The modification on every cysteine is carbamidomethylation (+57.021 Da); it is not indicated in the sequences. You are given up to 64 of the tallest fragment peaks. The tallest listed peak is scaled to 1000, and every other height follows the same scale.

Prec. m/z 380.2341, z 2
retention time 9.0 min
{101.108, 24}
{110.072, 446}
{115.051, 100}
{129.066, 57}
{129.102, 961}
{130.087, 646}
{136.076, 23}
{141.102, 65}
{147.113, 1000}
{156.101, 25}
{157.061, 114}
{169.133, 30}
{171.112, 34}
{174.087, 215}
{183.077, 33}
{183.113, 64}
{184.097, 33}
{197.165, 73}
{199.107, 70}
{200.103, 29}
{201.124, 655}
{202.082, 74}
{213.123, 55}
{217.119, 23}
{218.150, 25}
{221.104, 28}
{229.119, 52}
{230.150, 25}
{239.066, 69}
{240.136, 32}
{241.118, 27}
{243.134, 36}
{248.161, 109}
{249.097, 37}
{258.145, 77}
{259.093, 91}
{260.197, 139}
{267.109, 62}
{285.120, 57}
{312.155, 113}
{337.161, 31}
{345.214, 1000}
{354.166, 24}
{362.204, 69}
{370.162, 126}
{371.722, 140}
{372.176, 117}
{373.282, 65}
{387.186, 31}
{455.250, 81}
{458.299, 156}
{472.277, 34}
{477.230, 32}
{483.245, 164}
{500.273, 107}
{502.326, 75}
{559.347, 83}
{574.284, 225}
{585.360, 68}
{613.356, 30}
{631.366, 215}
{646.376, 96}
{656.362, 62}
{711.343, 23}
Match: ISADLIK
Estimated probability: 35%
Alternative assignments: ISADILK (35%); SGLELLK (20%)
Observed mass: 758.454 Da
Annotation (best match): immonium K (101.11) | y(1)-H2O (129.10) | y(1)-NH3 (130.09) | y(1) (147.11) | b(2)-H2O (183.11) | b(2) (201.12) | y(2) (260.20) | prec-NH3^2+ (371.72) | y(3) (373.28) | b(4) (387.19) | a(5) (472.28) | b(5) (500.27) | y(5) (559.35) | a(6) (585.36) | b(6) (613.36) | y(6) (646.38)

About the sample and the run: Origin (species): Homo sapiens. The digestion used trypsin. Acquisition: HCD on Orbitrap Fusion Lumos.